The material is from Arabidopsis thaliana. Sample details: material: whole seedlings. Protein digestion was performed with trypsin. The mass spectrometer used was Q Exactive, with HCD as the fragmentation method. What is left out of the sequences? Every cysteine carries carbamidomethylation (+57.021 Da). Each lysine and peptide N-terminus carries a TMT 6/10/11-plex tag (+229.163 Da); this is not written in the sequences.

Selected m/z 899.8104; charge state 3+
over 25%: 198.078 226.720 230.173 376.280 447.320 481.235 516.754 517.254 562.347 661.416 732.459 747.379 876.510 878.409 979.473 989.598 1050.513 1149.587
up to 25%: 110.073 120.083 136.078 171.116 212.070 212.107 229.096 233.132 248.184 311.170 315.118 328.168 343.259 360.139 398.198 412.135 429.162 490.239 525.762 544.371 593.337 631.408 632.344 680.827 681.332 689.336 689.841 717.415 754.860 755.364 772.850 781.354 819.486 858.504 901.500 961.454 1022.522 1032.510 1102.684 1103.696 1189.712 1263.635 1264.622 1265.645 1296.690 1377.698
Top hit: LSSDDMTAVNNMSLLGSAVDAK
Match probability: 99%
Close rivals: none close
Mods: only the fixed ones
Theoretical neutral mass: 2696.3767 Da
Precursor error: +12.1 ppm
Explained intensity: 60%
Backbone bonds with an ion: 16 of 21
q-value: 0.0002
Order not shown by the fragments: S2-D5, M6-T7, N11-M12
Interpreted peaks:
171.116 → internal AV
229.096 → internal NN
230.173 → intact tag
328.168 → internal VNN
343.259 → b(1)+
360.139 → internal NNM
376.280 → y(1)+
447.320 → y(2)+
562.347 → y(3)+
661.416 → y(4)+
732.459 → y(5)+
747.379 → b(5)+
819.486 → y(6)+
858.504 → y(7)-H2O+
876.510 → y(7)+
901.500 → y(16)-H2O++
961.454 → b(7)-H2O+
979.473 → b(7)+
989.598 → y(8)+
1022.522 → a(8)+
1032.510 → b(8)-H2O+
1050.513 → b(8)+
1102.684 → y(9)+
1103.696 → y(9)+ isotope
1149.587 → b(9)+
1189.712 → y(10)+
1263.635 → b(10)+
1264.622 → b(10)+ isotope
1265.645 → b(10)+ 2nd isotope